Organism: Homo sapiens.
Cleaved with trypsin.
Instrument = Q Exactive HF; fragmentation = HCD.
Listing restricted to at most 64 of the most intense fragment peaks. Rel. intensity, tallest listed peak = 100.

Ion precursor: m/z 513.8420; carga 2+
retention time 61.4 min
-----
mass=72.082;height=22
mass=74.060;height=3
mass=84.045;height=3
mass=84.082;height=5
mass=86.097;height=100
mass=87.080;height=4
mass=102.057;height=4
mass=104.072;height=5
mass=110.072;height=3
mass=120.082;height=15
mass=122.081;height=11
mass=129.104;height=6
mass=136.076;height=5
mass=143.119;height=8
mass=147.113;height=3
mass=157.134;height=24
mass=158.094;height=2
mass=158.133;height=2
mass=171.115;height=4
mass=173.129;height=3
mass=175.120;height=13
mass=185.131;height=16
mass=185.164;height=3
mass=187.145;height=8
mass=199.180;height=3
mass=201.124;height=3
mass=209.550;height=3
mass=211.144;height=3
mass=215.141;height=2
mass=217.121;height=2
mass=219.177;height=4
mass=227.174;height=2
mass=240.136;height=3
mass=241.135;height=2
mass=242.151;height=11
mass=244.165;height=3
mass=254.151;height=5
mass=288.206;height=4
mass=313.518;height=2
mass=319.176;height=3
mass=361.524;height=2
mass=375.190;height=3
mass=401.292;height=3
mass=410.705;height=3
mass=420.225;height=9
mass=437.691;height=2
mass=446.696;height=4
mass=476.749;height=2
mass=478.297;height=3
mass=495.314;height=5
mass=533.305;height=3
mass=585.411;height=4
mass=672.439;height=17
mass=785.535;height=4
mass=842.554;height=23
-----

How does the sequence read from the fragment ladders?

Precursor m/z 513.8420, charge 2+, neutral mass 1025.669 Da.

For the y series, read from the C-terminus and start from water plus a proton (19.018):
y1 175.120: +156.102 = R
y2 288.206: +113.086 = L/I
y3 401.292: +113.086 = L/I
y5 585.411: +184.119 = a gap that fits A + L/I (order open)
y6 672.439: +87.028 = S
y7 785.535: +113.096 = L/I
y8 842.554: +57.019 = G
From the last y ion to the intact peptide (MH+): 184.12 = a gap that fits A + L/I (order open)

b ladder, starting at 1.007 for a proton, read from the N-terminus:
b2 185.131: +184.124 = a gap that fits A + L/I (order open)
b3 242.151: +57.020 = G

Together the steps give (184.124 Da)GLS(184.119 Da)LLR, with each open stretch written as its mass. L stands for leucine or isoleucine, which have the same mass.

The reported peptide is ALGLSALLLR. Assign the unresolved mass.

184.124 = AL (calculated 184.121)
184.119 = AL (calculated 184.121)
Total: 1025.660 Da calculated, 1025.669 Da from the precursor.

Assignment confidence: 0.99
Fragment annotation:
86.097  immonium L/I
143.119  internal LG-28
157.134  a2
158.094  y1-17
171.115  internal LG
173.129  internal LS-28
175.120  y1
185.131  b2
201.124  internal LS
242.151  b3
288.206  y2
401.292  y3
585.411  y5
672.439  y6
785.535  y7
842.554  y8